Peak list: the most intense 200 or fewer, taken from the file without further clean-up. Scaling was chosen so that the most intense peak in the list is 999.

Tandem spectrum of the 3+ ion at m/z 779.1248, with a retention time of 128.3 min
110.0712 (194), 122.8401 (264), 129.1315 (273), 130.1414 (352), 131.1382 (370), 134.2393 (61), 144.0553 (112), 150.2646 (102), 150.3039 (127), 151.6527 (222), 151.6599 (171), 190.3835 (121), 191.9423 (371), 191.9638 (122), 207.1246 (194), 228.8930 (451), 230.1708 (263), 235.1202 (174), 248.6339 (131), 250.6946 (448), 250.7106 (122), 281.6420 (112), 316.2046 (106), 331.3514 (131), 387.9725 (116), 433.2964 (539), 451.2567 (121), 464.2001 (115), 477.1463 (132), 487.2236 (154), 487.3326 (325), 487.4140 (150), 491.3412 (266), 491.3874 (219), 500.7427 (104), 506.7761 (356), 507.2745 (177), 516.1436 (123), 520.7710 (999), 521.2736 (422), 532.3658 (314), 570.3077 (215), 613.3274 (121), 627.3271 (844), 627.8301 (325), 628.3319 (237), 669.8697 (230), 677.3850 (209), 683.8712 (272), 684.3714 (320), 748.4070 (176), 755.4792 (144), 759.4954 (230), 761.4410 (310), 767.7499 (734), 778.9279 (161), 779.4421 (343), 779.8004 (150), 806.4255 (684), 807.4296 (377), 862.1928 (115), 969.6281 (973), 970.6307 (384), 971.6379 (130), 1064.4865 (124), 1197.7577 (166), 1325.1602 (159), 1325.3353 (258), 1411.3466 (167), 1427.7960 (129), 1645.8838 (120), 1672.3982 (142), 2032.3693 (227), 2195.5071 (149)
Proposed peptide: [+229.1629]-GYVQEPHVNLPLNLVGK[+229.1629]
How sure: confident, 99%
Alternatives: none found
Modified residues: a TMT 6/10/11-plex tag on the N-terminus and a TMT 6/10/11-plex tag on K17
Molecular formula: C102[13C]8H177N25[15N]2O28
Theoretical neutral mass: 2334.3465 Da
Precursor error: +2.6 ppm
Share of listed intensity explained: 47%
Cleavages seen: 9 of 16
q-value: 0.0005
Order not shown by the fragments: G1-Q4, P6-H7, P11-L12, N13-L14, G16-K17
Marked peaks: 433.2964 y(2) +GK[+229.1629], 532.3658 y(3) +V, 759.4954 y(5) +NL, 969.6281 y(7) +PL, 677.3850 b(4), 806.4255 b(5) +E, 520.7710 b(7)(2+) +PH, 570.3077 b(8)(2+) +V, 627.3271 b(9)(2+) +N, 683.8712 b(10)(2+) +L, 110.0712 immonium H, 230.1708 tag ion, 129.1315 tag reporter, 130.1414 tag reporter, 131.1382 tag reporter, 521.2736 b(7)(2+) 13C, 627.8301 b(9)(2+) 13C, 628.3319 b(9)(2+) 13C2, 684.3714 b(10)(2+) 13C, 807.4296 b(5) 13C, 970.6307 y(7) 13C, 971.6379 y(7) 13C2

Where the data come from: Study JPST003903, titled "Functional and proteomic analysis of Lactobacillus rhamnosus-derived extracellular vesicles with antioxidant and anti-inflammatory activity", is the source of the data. Material from Lacticaseibacillus rhamnosus was analysed. Vesicles lysed in 8 M urea, reduced with DTT, alkylated with iodoacetamide, trypsin digested, C18 desalted, TMT 6-plex labelled and pooled; nano-LC on PepMap C18 50 cm, 180 min gradient, Orbitrap Exploris 480. Sample conditions: strain: BS-Pro-8 (KCTC 15876BP); material: bacterial vesicles (extracellular vesicles and cell-derived vesicles, pooled); method: TMT 6-plex, nano-LC C18, Orbitrap Exploris 480; tmt channels: extracellular vesicles and cell-derived vesicles. enzyme=trypsin. MS2 fragmentation method: HCD.